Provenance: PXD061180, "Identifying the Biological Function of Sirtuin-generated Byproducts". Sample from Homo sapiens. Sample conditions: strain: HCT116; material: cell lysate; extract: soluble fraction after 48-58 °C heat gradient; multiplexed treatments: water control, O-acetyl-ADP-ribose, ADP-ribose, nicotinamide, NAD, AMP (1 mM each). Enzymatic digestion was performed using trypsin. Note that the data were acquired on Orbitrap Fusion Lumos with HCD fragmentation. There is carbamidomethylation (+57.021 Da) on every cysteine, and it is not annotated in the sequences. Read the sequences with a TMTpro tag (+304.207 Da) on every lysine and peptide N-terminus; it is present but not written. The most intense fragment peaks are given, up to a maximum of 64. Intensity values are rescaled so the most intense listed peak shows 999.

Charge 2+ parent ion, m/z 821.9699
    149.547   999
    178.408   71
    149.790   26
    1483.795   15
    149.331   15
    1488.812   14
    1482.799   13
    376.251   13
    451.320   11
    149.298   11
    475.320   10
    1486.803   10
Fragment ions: [(451.320, "y1"), (376.251, "b1"), (475.320, "b2")]
Call: AVVGSMDEVK (confidence 0.80) or other (confidence 0.20)